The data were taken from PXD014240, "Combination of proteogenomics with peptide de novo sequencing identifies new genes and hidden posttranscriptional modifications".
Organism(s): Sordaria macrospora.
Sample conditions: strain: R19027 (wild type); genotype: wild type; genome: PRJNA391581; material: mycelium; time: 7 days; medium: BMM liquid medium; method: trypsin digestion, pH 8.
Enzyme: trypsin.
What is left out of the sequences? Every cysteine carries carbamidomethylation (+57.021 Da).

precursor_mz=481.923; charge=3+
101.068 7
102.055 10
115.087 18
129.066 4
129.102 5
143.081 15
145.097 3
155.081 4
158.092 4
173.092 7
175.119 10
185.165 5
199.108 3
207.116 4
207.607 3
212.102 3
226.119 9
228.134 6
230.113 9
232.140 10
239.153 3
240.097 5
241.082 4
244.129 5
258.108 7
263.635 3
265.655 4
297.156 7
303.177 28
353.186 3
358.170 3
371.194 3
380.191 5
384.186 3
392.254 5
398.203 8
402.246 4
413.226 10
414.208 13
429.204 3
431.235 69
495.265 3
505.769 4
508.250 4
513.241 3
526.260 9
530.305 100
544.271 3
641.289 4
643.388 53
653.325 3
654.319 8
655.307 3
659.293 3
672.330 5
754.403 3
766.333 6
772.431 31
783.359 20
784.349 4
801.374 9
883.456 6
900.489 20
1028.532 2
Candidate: AATATQQEIVQAGR
P(correct): 99%
Molecular formula: C59H102N20O22 | Share of listed intensity explained: 86% | Bonds covered: 10 of 13 | Source protein: Cytoskeleton assembly control protein SLA2 (SMACR_05400, A0A8S8ZMF4) | Position in protein: 878-891 | Observed mass: 1442.747 Da
Explained peaks: 102.055 -> Imm-E | 115.087 -> a2 | 129.066 -> internal-AG | 143.081 -> b2 | 145.097 -> internal-AT-CO | 155.081 -> internal-AT-H2O | 158.092 -> y1-NH3 | 173.092 -> internal-AT | 175.119 -> y1 | 207.607 -> y4-NH3^2 | 212.102 -> internal-TQ-H2O | 226.119 -> b3-H2O | 228.134 -> internal-VQ | 230.113 -> internal-TQ | 232.140 -> y2 | 240.097 -> internal-QE-H2O | 244.129 -> b3 | 258.108 -> internal-QE | 265.655 -> y5^2 | 297.156 -> b4-H2O | 303.177 -> y3 | 358.170 -> internal-TQQ | 371.194 -> internal-QEI | 398.203 -> b5-H2O | 413.226 -> y4-H2O | 414.208 -> y4-NH3 | 431.235 -> y4 | 505.769 -> y9-H2O^2 | 526.260 -> b6-H2O | 530.305 -> y5 | 544.271 -> b6 | 643.388 -> y6 | 654.319 -> b7-H2O | 655.307 -> b7-NH3 | 672.330 -> b7 | 772.431 -> y7 | 783.359 -> b8-H2O | 784.349 -> b8-NH3 | 801.374 -> b8 | 883.456 -> y8-NH3 | 900.489 -> y8